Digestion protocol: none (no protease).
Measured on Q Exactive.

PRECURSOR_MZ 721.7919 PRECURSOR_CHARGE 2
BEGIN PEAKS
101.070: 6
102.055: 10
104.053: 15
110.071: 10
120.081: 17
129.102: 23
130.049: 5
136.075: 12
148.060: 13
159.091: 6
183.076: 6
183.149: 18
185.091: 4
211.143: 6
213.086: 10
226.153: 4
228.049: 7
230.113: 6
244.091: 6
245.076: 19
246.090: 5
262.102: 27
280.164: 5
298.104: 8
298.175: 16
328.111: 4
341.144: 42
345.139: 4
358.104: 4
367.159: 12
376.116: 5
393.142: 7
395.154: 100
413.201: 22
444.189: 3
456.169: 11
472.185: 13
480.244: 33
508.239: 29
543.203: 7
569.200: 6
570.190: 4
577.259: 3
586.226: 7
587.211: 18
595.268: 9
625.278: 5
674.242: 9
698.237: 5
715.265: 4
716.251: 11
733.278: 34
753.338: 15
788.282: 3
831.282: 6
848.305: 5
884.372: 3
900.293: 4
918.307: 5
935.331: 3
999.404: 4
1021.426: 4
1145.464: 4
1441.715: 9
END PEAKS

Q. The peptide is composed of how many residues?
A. 13 residues.

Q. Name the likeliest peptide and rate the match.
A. (pyro)-QADPLSDPDQMNE (almost certain)

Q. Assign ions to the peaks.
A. 101.070 is imm Q | 102.055 is imm E | 104.053 is imm M | 130.049 is y_1-H2O | 148.060 is y_1 | 183.076 is b_2 | 183.149 is internal-PL-CO | 185.091 is internal-DP-CO | 211.143 is internal-PL | 213.086 is internal-DP | 244.091 is y_2-H2O | 245.076 is y_2-NH3 | 246.090 is internal-MN | 262.102 is y_2 | 280.164 is internal-PLS-H2O | 298.104 is b_3 | 298.175 is internal-PLS | 328.111 is internal-DPD | 341.144 is internal-PDQ | 367.159 is a_4 | 376.116 is y_3-NH3 | 393.142 is y_3 | 395.154 is b_4 | 413.201 is internal-DPLS | 456.169 is internal-DPDQ | 472.185 is internal-PDQM | 480.244 is a_5 | 508.239 is b_5 | 577.259 is b_6-H2O | 586.226 is internal-PDQMN | 595.268 is b_6 | 625.278 is internal-PLSDPD | 715.265 is y_6-H2O | 716.251 is y_6-NH3 | 733.278 is y_6 | 831.282 is y_7-NH3 | 848.305 is y_7 | 918.307 is y_8-NH3 | 935.331 is y_8 | 1145.464 is y_10

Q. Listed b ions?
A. b2, b3, b4, b5 and b6.

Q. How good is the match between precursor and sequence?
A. The deviation from the calculated m/z of 721.7906 is +1.7 ppm.